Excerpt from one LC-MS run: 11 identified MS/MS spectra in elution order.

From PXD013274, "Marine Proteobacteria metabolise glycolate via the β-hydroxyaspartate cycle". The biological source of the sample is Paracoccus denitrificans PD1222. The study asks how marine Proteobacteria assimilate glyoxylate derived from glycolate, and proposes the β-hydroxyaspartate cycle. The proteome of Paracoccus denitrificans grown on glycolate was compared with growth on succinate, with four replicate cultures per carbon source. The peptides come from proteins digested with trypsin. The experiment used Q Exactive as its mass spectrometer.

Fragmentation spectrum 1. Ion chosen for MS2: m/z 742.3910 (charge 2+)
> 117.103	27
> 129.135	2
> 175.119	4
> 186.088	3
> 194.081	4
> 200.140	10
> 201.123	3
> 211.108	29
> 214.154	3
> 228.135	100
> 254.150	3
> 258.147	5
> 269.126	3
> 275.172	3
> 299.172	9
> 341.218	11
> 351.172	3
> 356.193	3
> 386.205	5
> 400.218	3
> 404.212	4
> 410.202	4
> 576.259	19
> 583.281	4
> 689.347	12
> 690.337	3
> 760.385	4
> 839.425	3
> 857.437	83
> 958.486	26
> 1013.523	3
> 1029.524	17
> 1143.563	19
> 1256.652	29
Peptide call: VQLNATPALGDEQK, probability 99%
Chemical formula: C63H106N18O23
Matched intensity: 85%
Bond coverage: 10 of 13
Precursor neutral mass: 1482.767 Da
Labelled peaks: 228.135 b2, 857.437 y8, 211.108 b2-NH3, 1256.652 y12, 958.486 y9, 1143.563 y11, 576.259 y5, 1029.524 y10, 689.347 y6, 341.218 b3, 200.140 a2, 299.172 LNA internal, 258.147 y2-NH3, 386.205 y3-H2O, 760.385 y7, 404.212 y3, 275.172 y2, 400.218 LNAT internal, 186.088 NA internal, 839.425 y8-H2O, 356.193 QLN internal

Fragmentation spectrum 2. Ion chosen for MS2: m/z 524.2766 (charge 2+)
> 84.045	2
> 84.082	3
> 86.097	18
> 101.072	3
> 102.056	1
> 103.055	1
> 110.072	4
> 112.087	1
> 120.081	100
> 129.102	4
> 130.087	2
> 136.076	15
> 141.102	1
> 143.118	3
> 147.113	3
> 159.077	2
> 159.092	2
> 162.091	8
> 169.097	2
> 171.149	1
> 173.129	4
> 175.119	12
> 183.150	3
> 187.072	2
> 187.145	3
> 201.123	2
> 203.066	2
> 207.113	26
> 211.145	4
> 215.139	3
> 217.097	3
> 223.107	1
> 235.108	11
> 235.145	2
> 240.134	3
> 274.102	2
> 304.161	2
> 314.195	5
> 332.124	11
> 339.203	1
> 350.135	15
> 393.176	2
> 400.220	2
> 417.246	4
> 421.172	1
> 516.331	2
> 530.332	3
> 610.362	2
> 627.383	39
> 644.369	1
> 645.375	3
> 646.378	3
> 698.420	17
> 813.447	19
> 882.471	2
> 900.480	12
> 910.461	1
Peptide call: FSDAPIIER, probability 99%
Chemical formula: C47H74N12O15
Matched intensity: 80%
Bond coverage: 8 of 8
Precursor neutral mass: 1046.539 Da
Labelled peaks: 120.081 F immonium, 627.383 y5, 207.113 a2, 813.447 y7, 86.097 L/I immonium, 698.420 y6, 350.135 b3, 900.480 y8, 175.119 y1, 332.124 b3-H2O, 235.108 b2, 314.195 y5^2, 417.246 y3, 211.145 PI internal, 530.332 y4, 217.097 b2-H2O, 183.150 PI-CO internal, 187.072 DA internal, 304.161 y2, 274.102 SDA internal, 159.077 DA-CO internal, 203.066 SD internal, 393.176 a4, 84.045 E-H2O immonium, 400.220 y3-NH3, 610.362 y5-NH3, 882.471 y8-H2O, 169.097 AP internal, 102.056 E immonium, 421.172 b4, 141.102 AP-CO internal, 112.087 R-NH3 immonium

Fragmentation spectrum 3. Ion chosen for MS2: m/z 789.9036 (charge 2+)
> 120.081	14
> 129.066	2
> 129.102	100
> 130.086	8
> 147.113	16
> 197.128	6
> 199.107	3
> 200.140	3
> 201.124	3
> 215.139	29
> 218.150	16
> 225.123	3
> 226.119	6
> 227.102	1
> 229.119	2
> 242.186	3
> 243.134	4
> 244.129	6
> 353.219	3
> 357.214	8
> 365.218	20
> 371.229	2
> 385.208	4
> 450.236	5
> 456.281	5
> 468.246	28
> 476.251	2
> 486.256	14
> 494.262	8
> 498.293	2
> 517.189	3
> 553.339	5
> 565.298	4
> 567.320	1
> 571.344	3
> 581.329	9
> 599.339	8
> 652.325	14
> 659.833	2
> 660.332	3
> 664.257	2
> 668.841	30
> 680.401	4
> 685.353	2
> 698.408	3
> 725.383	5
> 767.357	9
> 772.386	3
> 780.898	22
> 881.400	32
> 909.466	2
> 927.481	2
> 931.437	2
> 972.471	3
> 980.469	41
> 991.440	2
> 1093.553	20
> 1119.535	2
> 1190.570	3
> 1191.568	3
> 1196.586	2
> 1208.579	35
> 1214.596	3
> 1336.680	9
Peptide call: EIKDIVNDSAEFAK, probability 99%
Chemical formula: C69H111N17O25
Matched intensity: 92%
Bond coverage: 13 of 13
Precursor neutral mass: 1577.793 Da
Labelled peaks: 129.102 y1-H2O, 980.469 y9, 1208.579 y11, 881.400 y8, 668.841 y12^2, 215.139 a2, 468.246 b4-H2O, 780.898 p-H2O^2, 365.218 y3, 1093.553 y10, 147.113 y1, 218.150 y2, 120.081 F immonium, 652.325 y6, 486.256 b4, 581.329 b5-H2O, 1336.680 y12, 767.357 y7, 130.086 y1-NH3, 599.339 b5, 494.262 y4, 357.214 IKD internal, 244.129 KD internal, 456.281 KDIV internal, 725.383 y13^2, 243.134 b2, 565.298 y5, 680.401 b6-H2O, 353.219 b3-H2O, 201.124 y2-NH3, 571.344 a5, 242.186 IK internal, 1214.596 b11, 200.140 y2-H2O, 698.408 b6, 225.123 b2-H2O, 660.332 y12-NH3^2, 1191.568 y11-H2O 13C, 1190.570 y11-H2O, 1196.586 b11-H2O, 229.119 DI internal, 476.251 y4-H2O, 371.229 b3, 909.466 b8-H2O, 927.481 b8, 659.833 y12-H2O^2

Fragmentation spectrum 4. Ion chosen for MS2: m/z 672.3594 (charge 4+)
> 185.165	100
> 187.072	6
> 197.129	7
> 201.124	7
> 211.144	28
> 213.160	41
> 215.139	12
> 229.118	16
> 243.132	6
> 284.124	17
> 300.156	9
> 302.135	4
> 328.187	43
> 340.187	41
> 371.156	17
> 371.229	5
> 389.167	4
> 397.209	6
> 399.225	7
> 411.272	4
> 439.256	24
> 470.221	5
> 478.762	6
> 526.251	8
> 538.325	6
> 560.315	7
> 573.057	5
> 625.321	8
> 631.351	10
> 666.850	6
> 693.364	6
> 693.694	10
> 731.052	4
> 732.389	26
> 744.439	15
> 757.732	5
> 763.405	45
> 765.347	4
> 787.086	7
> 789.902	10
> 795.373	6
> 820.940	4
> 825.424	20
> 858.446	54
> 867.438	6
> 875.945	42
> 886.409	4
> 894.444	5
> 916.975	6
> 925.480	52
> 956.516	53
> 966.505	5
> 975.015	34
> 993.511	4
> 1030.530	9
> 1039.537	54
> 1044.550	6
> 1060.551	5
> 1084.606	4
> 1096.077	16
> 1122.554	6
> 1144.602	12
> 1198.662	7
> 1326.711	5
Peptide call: VLDAPIEVVTADHQNKPDIASNIAR, probability 99%
Chemical formula: C116H192N34O39
Matched intensity: 83%
Bond coverage: 18 of 24
Precursor neutral mass: 2685.408 Da
Labelled peaks: 185.165 a2, 1039.537 y19^2, 956.516 y9, 925.480 y17^2, 763.405 y21^3, 328.187 b3, 875.945 y16^2, 340.187 PIE internal, 213.160 b2, 975.015 y18^2, 211.144 PI internal, 732.389 y13^2, 439.256 PIEV internal, 825.424 y15^2, 284.124 DAP internal, 229.118 LD internal, 1096.077 y20^2, 744.439 y7, 1144.602 y21^2, 215.139 IE-CO internal, 631.351 y6, 693.694 y19^3 13C, 789.902 y14^2, 300.156 LDA internal, 1030.530 y19-H2O^2, 201.124 VT internal, 399.225 b4, 560.315 y5, 787.086 y22^3, 1198.662 y11, 243.132 IE internal, 538.325 PIEVV internal, 916.975 y17-NH3^2, 397.209 LDAP internal, 693.364 y19^3, 478.762 y9^2, 867.438 y16-NH3^2, 187.072 DA internal, 966.505 y18-NH3^2, 371.229 a4, 1326.711 y12, 731.052 y20^3, 1084.606 y10

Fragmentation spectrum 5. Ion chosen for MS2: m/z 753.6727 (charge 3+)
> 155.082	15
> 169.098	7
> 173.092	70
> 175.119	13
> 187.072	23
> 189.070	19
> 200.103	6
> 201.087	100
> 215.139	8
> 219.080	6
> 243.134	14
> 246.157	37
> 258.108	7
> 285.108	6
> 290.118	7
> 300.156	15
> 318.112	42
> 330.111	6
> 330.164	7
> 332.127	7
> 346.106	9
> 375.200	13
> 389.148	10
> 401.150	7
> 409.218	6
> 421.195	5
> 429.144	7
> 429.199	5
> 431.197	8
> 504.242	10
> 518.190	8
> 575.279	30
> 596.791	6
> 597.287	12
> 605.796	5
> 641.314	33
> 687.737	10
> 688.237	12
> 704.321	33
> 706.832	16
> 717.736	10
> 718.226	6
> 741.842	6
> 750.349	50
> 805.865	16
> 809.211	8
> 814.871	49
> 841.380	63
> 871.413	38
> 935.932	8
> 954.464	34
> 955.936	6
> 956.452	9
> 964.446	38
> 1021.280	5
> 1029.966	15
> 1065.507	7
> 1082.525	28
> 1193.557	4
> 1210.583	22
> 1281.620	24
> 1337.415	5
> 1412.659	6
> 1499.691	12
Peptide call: AEMGELESMAQQLHEAEEAR, probability 99%
Chemical formula: C91H147N27O36S2
Matched intensity: 88%
Bond coverage: 18 of 19
Precursor neutral mass: 2257.996 Da
Labelled peaks: 201.087 b2, 173.092 a2, 841.380 y7, 750.349 y13^2, 814.871 y14^2, 318.112 EMG internal, 964.446 y17^2, 871.413 y15^2, 246.157 y2, 954.464 y8, 704.321 y6, 641.314 y11^2, 575.279 y5, 1082.525 y9, 1281.620 y11, 187.072 GE internal, 1210.583 y10, 189.070 MG internal, 706.832 y12^2, 805.865 y14-H2O^2, 1029.966 y18^2, 300.156 GEL internal, 243.134 EL internal, 375.200 y3, 175.119 y1, 1499.691 y13, 597.287 y10-NH3^2, 504.242 y4, 389.148 b4, 935.932 y16^2, 518.190 b5, 431.197 MGEL internal, 215.139 EL-CO internal, 330.164 LES internal, 1065.507 y9-NH3, 332.127 b3, 290.118 SMA internal, 955.936 y17-NH3^2, 1412.659 y12, 219.080 SM internal, 596.791 y10-H2O^2, 741.842 y13-NH3^2, 200.103 AQ internal, 421.195 y7^2, 605.796 y10^2, 429.199 GELE internal, 1193.557 y10-NH3

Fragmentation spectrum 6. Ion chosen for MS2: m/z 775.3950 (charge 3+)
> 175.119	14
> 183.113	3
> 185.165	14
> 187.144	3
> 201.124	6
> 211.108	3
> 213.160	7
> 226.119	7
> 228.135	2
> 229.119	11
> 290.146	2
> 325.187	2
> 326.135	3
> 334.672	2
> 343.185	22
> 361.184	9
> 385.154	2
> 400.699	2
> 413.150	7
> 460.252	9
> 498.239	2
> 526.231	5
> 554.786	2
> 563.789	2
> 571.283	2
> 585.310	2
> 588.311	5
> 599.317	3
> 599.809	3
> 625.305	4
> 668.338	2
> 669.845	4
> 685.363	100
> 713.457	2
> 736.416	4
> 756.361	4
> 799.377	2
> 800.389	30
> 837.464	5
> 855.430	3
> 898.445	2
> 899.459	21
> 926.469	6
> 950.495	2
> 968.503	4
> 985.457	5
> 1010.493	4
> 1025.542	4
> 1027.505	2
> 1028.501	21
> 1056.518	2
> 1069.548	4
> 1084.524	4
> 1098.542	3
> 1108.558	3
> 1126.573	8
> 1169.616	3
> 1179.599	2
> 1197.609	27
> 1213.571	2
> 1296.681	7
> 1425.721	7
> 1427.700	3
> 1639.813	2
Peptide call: VLWSLHTMTGAVEVDPQVADR, probability 99%
Chemical formula: C102H162N28O32S
Matched intensity: 83%
Bond coverage: 16 of 20
Precursor neutral mass: 2323.163 Da
Labelled peaks: 685.363 y6, 800.389 y7, 1197.609 b11, 343.185 y6^2, 1028.501 y9, 899.459 y8, 175.119 y1, 185.165 a2, 229.119 VE internal, 361.184 y3, 460.252 y4, 1126.573 b10, 213.160 b2, 1296.681 b12, 226.119 PQ internal, 1425.721 b13, 201.124 SL internal, 837.464 b7, 588.311 y5, 736.416 b6, 968.503 b8, 1069.548 b9, 1010.493 y9-H2O, 183.113 SL-H2O internal, 1108.558 b10-H2O, 211.108 VE-H2O internal, 599.809 y11^2, 1169.616 a11, 1179.599 b11-H2O, 950.495 b8-H2O, 290.146 y2, 325.187 PQV internal, 563.789 b10^2, 668.338 y6-NH3, 554.786 b10-H2O^2, 400.699 y7^2, 334.672 y6-NH3^2, 571.283 y5-NH3, 1056.518 y19^2, 228.135 QV internal, 1639.813 b15

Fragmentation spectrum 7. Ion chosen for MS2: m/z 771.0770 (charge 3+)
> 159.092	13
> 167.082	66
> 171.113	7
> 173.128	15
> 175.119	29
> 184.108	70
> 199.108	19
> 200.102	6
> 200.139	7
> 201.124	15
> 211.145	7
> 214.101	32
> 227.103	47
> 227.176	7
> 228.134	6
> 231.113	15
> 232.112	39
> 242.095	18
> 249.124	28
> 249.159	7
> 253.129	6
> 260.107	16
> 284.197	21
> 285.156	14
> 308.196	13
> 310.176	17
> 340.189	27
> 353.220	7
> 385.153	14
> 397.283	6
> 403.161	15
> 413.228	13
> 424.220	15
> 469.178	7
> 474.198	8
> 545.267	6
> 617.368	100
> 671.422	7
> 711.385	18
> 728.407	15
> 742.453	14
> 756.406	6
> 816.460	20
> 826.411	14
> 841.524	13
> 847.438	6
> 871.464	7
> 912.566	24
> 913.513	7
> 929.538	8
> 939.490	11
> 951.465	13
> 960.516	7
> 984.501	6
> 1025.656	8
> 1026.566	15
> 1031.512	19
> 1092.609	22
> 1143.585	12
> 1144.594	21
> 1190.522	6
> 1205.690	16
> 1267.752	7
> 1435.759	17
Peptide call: QMPELIEAGHLYIAQPPLYK, probability 90%
Chemical formula: C108H167N25O29S
Matched intensity: 32%
Bond coverage: 8 of 19
Precursor neutral mass: 2310.209 Da
Labelled peaks: 617.368 y5, 232.112 a2, 340.189 PEL internal, 1092.609 y9, 816.460 y7, 242.095 b2-H2O, 310.176 y2, 260.107 b2, 1205.690 y10, 728.407 y6-NH3, 1026.566 y18^2, 308.196 PPL internal, 951.465 b9-H2O, 929.538 y8, 913.513 y16^2, 469.178 b4-NH3

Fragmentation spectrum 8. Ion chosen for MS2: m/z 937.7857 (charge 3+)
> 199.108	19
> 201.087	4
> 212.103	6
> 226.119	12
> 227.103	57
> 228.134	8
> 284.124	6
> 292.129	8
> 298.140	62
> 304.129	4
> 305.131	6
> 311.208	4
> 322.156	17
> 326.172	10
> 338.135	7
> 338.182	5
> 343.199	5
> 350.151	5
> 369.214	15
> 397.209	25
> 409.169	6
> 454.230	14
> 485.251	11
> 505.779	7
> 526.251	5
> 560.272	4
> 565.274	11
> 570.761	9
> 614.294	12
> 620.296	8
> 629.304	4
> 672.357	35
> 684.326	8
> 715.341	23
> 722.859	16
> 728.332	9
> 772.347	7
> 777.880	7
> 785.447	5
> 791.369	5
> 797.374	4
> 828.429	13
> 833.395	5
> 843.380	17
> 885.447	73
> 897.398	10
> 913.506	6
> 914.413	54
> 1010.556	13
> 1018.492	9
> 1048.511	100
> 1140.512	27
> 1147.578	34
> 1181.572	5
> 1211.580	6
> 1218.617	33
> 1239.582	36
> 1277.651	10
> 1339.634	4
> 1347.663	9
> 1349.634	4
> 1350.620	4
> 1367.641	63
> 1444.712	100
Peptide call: WYGLDHAAPEVQPEAVYGLTEFYR, probability 99%
Chemical formula: C132H183N31O38
Matched intensity: 81%
Bond coverage: 17 of 23
Precursor neutral mass: 2810.335 Da
Labelled peaks: 1048.511 y8, 1444.712 y12, 885.447 y7, 1367.641 b12, 298.140 APE internal, 227.103 PE internal, 914.413 b8, 1239.582 b11, 1147.578 y9, 1218.617 y10, 1140.512 b10, 397.209 APEV internal, 715.341 y5, 199.108 PE-CO internal, 322.156 a2, 843.380 b7, 722.859 y12^2, 454.230 PEVQ internal, 828.429 y6, 614.294 y4, 226.119 QP internal, 485.251 y3, 326.172 PEV internal, 1347.663 y11, 570.761 b10^2, 684.326 b12^2, 620.296 b11^2, 228.134 VQ internal, 772.347 b6, 777.880 y13-H2O^2, 1211.580 a11, 350.151 b2, 338.182 y2, 201.087 EA internal, 1350.620 b12-NH3, 1349.634 b12-H2O, 797.374 b14^2, 560.272 PEAVY internal

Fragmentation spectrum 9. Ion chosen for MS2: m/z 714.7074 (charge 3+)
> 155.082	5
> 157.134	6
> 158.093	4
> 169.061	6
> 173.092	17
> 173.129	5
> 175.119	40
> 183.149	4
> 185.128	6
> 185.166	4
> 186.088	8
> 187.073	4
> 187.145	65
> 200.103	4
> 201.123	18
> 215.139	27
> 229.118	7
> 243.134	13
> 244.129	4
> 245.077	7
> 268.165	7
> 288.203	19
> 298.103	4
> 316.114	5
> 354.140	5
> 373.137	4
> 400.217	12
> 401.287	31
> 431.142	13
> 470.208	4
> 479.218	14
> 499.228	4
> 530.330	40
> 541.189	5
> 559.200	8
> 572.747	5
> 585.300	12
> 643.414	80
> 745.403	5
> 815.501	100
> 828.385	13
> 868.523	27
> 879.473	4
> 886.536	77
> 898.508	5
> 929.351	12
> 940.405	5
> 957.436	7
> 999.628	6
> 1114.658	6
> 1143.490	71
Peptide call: TIGQGQQDEADLATALEILR, probability 99%
Chemical formula: C90H152N26O34
Matched intensity: 88%
Bond coverage: 14 of 19
Precursor neutral mass: 2141.100 Da
Labelled peaks: 815.501 y7, 643.414 y5, 886.536 y8, 1143.490 b11, 187.145 a2, 530.330 y4, 175.119 y1, 401.287 y3, 868.523 y8-H2O, 215.139 b2, 288.203 y2, 201.123 DL-CO internal, 173.092 AT internal, 828.385 b8, 431.142 DEAD internal, 243.134 LE internal, 585.300 b6, 400.217 b4, 186.088 GQ internal, 245.077 DE internal, 229.118 DL internal, 957.436 b9, 1114.658 y10, 185.128 LA internal, 999.628 y9, 157.134 LA-CO internal, 940.405 b9-NH3, 155.082 AT-H2O internal, 316.114 DEA internal, 187.073 AD internal, 298.103 DEA-H2O internal, 373.137 QDE internal, 158.093 y1-NH3, 244.129 ATA internal

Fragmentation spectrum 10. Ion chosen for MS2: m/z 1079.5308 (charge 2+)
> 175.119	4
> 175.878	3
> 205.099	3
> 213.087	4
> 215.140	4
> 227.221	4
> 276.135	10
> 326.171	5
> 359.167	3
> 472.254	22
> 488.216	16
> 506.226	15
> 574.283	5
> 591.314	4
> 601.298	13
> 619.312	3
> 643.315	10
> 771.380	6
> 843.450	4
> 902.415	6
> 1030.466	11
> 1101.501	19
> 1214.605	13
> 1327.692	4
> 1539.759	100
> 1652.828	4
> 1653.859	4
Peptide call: TEFGALPDILAQMQGNPAER, probability 99%
Chemical formula: C93H148N26O31S
Matched intensity: 91%
Bond coverage: 11 of 19
Precursor neutral mass: 2157.047 Da
Labelled peaks: 1539.759 y14, 472.254 y4, 1101.501 y10, 488.216 b5-H2O, 506.226 b5, 1214.605 y11, 601.298 b6-H2O, 1030.466 y9, 276.135 FGA internal, 643.315 y6, 902.415 y8, 771.380 y7, 326.171 LPD internal, 175.119 y1, 591.314 a6, 213.087 b2-H2O, 1327.692 y12, 1652.828 y15, 619.312 b6, 205.099 FG internal

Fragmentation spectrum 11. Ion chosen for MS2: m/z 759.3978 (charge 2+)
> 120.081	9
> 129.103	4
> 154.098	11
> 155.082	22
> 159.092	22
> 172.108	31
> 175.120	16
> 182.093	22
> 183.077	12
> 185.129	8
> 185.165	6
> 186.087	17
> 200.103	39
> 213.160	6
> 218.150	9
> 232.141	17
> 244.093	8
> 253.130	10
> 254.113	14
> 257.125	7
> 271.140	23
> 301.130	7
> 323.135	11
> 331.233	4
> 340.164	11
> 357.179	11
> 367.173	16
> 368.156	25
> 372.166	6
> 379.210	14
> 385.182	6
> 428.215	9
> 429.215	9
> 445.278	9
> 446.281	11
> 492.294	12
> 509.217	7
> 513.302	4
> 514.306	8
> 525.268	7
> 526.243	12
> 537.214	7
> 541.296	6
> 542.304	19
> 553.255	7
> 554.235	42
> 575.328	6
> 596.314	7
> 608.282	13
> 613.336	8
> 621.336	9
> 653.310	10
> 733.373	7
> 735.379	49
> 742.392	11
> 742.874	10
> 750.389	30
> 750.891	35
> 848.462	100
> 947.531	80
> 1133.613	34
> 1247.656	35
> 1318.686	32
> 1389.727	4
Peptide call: QAANWVINELFGR, probability 99%
Chemical formula: C69H104N20O19
Matched intensity: 77%
Bond coverage: 12 of 12
Precursor neutral mass: 1516.781 Da
Labelled peaks: 848.462 y7, 947.531 y8, 735.379 y6, 554.235 b5-NH3, 200.103 b2, 750.891 p-NH3^2, 1247.656 y10, 1133.613 y9, 1318.686 y11, 172.108 a2, 750.389 p-H2O^2, 368.156 b4-NH3, 271.140 b3, 159.092 W immonium, 182.093 b2-H2O, 232.141 y2, 186.087 AN internal, 367.173 b4-H2O, 175.120 y1, 379.210 y3, 254.113 b3-NH3, 492.294 y4, 183.077 b2-NH3, 357.179 INE internal, 253.130 b3-H2O, 653.310 b6-NH3, 120.081 F immonium, 621.336 y5, 244.093 NE internal, 301.130 NW internal, 257.125 AAN internal, 553.255 b5-H2O, 385.182 b4, 372.166 ANW internal, 213.160 VI internal, 185.165 VI-CO internal, 1389.727 y12